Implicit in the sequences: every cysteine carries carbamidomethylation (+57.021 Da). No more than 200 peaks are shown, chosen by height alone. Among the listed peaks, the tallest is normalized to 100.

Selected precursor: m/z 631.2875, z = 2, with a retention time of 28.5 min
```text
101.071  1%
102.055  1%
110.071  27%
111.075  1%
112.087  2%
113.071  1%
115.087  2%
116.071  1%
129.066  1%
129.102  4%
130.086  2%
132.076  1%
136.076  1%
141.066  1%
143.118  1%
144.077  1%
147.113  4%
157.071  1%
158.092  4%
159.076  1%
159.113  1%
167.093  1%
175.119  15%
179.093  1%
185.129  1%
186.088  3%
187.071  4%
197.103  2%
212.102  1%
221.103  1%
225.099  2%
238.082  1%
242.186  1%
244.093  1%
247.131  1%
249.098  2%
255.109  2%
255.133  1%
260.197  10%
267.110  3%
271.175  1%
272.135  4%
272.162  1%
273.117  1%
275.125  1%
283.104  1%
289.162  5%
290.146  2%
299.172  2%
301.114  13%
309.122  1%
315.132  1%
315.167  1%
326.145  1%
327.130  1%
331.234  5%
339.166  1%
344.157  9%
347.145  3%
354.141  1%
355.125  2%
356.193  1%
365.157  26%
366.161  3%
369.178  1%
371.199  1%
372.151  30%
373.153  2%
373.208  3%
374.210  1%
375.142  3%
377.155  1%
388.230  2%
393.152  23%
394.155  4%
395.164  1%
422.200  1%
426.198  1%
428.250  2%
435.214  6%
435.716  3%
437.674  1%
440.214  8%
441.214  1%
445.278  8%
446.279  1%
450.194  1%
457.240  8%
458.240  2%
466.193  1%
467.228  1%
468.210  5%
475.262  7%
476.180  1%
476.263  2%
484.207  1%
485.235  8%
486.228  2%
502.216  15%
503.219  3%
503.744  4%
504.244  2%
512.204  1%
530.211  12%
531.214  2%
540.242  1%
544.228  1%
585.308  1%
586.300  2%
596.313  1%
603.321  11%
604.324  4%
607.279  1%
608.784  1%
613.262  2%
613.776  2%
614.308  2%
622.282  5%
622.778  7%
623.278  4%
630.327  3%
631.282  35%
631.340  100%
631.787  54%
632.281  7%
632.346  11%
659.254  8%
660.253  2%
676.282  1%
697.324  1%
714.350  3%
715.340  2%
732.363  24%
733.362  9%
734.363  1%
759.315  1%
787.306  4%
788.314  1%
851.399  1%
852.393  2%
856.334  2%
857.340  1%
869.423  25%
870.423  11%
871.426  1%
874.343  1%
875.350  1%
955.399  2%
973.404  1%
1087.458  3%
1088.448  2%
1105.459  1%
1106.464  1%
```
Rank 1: (-17.03)-QGSHHEQSVNR
Assignment confidence: 0.99
PTMs: cyclisation to pyroglutamate on the N-terminus
Elemental formula: C50H76N20O19
Error: +0.7 ppm
Bonds covered: 8 of 10
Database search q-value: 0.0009
Source protein: Filaggrin (FLG, P20930)
Residues: 528-538
Species: Homo sapiens
Peaks accounted for: 175.12 y1, 289.16 y2, 388.23 y3, 475.26 y4, 603.32 y5, 732.36 y6, 869.42 y7, 435.21 y7^2, 503.74 y8^2, 393.15 b4, 530.21 b5, 659.25 b6, 787.31 b7, 874.34 b8, 437.67 b8^2, 973.40 b9, 1087.46 b10, 544.23 b10^2, 158.09 y1-NH3, 272.14 y2-NH3, 371.20 y3-NH3, 585.31 y5-H2O, 586.30 y5-NH3, 714.35 y6-H2O, 715.34 y6-NH3, 852.39 y7-NH3, 238.08 b3-H2O, 375.14 b4-H2O, 512.20 b5-H2O, 856.33 b8-H2O, 955.40 b9-H2O, 141.07 a2, 365.16 a4, 502.22 a5, 759.32 a7, 622.28 parent-H2O^2, 622.78 parent-NH3^2, 197.10 SH-CO internal, 225.10 SH internal, 247.13 HH-CO internal, 249.10 HE-H2O internal, 267.11 HE internal, 275.13 HH internal, 315.17 QSV internal, 377.16 HEQ-H2O internal, 395.16 HEQ internal, 101.07 Q immonium, 102.06 E immonium, 110.07 H immonium, 112.09 R-NH3 immonium, 111.08 H immonium+i, 366.16 a4+i, 394.16 b4+i, 435.72 y7^2+i, 476.26 y4+i, 503.22 a5+i, 504.24 y8^2+i, 531.21 b5+i, 604.32 y5+i, 623.28 parent-NH3^2+i, 660.25 b6+i, 733.36 y6+i, 734.36 y6+2i, 788.31 b7+i, 857.34 b8-H2O+i, 870.42 y7+i, 871.43 y7+2i, 875.35 b8+i

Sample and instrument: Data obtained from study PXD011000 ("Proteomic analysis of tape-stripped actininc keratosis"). Species of origin: Homo sapiens. Peptides were generated by digestion with trypsin. Note that the data were acquired on Q Exactive with HCD fragmentation.